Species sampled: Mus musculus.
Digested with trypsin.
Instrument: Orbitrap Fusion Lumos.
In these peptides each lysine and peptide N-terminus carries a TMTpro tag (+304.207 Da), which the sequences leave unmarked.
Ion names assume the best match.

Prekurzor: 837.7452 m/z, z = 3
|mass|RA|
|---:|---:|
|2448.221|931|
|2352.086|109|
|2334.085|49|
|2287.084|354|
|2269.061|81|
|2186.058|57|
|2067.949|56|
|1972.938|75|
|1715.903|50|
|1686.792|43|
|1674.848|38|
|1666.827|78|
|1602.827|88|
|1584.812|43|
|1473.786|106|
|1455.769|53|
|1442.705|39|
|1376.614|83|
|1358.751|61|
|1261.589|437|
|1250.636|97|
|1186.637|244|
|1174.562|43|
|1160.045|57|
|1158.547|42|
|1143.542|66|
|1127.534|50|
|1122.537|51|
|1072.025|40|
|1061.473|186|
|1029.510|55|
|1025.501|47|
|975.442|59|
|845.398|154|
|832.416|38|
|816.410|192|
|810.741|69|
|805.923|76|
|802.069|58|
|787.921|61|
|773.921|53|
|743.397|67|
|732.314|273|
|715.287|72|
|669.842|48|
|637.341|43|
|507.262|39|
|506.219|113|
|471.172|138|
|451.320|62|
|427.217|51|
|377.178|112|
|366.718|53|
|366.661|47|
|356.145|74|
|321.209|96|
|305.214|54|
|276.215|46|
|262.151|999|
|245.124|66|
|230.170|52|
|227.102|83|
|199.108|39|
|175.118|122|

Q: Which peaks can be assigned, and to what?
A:
175.118 → y1
199.108 → internal-PT
227.102 → internal-EP
245.124 → y2-NH3
262.151 → y2
305.214 → intact tag
356.145 → internal-PEE
366.661 → y6^2+
377.178 → y3
427.217 → internal-PTLD
471.172 → internal-PEED
506.219 → y4
715.287 → y6-NH3
732.314 → y6
816.410 → prec-CH4SO^3+
845.398 → y7
1061.473 → y9
1160.045 → b18-H2O^2+
1174.562 → y10
1186.637 → b8-CH4SO
1250.636 → b8
1261.589 → y11
1376.614 → y12
1473.786 → b11-CH4SO
1602.827 → b12-CH4SO
1666.827 → b12
1715.903 → b13-CH4SO
1972.938 → y17

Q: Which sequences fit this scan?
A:
* M[Oxidation]SREPTLDSISELPEEDSR - 0.99

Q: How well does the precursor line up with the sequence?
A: The calculated value is m/z 837.7450, and the resulting error is +0.3 ppm.

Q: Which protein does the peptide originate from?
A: Obscurin (Obscn, A2AAJ9), residues 5698 to 5716.

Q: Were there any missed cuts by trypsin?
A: Missed cleavages: 1; C-terminal to R3.

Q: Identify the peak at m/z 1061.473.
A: The m/z 1061.473 peak is y9, meaning the last 9 residues (SELPEEDSR), charge 1+.